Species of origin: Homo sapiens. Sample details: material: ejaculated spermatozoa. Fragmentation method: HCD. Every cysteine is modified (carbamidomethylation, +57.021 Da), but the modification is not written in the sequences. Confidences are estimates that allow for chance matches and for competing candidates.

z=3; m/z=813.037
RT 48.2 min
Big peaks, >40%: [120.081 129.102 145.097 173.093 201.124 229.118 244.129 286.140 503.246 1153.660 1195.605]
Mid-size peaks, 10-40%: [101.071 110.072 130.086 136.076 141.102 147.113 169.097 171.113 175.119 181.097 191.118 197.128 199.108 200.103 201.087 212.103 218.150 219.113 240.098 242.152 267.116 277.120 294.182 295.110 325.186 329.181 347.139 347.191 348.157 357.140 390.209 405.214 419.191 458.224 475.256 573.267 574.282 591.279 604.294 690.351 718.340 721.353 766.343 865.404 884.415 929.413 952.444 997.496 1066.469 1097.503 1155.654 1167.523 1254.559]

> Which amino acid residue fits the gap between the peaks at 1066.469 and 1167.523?
A difference of 101.054 is observed; it matches threonine (T), residue mass 101.048.

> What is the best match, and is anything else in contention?
TAAFEAVAQM[Oxidation]FSTNSFNEQEAK
Assignment confidence: secure

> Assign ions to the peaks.
y1 at 147.113; y2 at 218.150; y3 at 347.191; y4 at 475.256; y5 at 604.294; y6 at 718.340; y7 at 865.404; y8 at 952.444; y9 at 1066.469; y10 at 1167.523; y11 at 1254.559; y19++ at 1097.503; b2 at 173.093; b3 at 244.129; b6 at 591.279; b7 at 690.351; y1-H2O at 129.102; y1-NH3 at 130.086; y2-NH3 at 201.124; y3-H2O at 329.181; y4-NH3 at 458.224; b6-H2O at 573.267; a2 at 145.097; internal AV at 171.113; internal AF-CO at 191.118; internal AQ at 200.103; internal EA at 201.087; internal AF at 219.113; internal AVA at 242.152; internal M[Oxidation]F-CO at 267.116; internal FE at 277.120; internal M[Oxidation]F at 295.110; internal AQM[Oxidation] at 347.139; internal AFE at 348.157; internal AAFE at 419.191; Imm-Q at 101.071; Imm-F at 120.081

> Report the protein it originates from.
Exportin-7 (XPO7, Q9UIA9), residues 695 to 716.

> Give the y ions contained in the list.
y1, y2, y3, y4, y5, y6, y7, y8, y9, y10, y11 and y19.